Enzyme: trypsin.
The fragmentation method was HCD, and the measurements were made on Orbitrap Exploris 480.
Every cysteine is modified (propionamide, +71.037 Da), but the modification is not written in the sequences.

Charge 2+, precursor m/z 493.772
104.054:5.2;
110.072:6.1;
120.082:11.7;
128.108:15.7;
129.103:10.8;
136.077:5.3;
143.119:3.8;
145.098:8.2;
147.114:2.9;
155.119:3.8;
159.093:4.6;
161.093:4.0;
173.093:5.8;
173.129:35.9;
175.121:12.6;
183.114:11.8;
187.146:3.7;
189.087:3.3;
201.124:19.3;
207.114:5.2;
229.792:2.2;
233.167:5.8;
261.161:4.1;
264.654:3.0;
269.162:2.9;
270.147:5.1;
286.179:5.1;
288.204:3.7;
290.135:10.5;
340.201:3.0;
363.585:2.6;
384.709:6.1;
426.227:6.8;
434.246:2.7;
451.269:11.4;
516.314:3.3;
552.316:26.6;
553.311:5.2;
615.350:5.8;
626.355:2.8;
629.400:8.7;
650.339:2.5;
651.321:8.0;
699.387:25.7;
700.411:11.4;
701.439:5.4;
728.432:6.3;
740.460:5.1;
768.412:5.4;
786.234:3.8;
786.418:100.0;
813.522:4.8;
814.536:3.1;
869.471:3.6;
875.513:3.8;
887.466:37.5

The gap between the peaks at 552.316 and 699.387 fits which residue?
Gap: 147.071 | Match: phenylalanine (F) | Residue mass: 147.068

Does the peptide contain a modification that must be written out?
No, none to report.

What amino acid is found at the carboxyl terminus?
Arginine, symbol R.

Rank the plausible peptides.
VTSFTYLR
Match probability: 0.99

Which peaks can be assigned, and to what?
{"175.12": "y1 +R", "288.20": "y2 +L", "451.27": "y3 +Y", "552.32": "y4 +T", "699.39": "y5 +F", "786.42": "y6 +S", "887.47": "y7 +T", "201.12": "b2 +VT", "434.25": "y3-NH3", "768.41": "y6-H2O", "384.71": "y6-H2O^2", "183.11": "b2-H2O", "270.15": "b3-H2O", "173.13": "a2", "161.09": "internal TS-CO", "189.09": "internal TS", "120.08": "imm. F", "136.08": "imm. Y"}

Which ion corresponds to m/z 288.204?
Peak m/z 288.204 -> y2: the last 2 residues (LR), charge 1+.

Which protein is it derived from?
O-antigen ligase (SAMN02745219_01556, A0A1M6FUJ7, Desulfofundulus thermosubterraneus), residues 371 to 378.

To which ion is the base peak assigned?
The peak at m/z 786.418 is the ion y6, which here means the last 6 residues (SFTYLR), charge 1+.

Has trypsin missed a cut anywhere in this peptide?
No missed cleavages.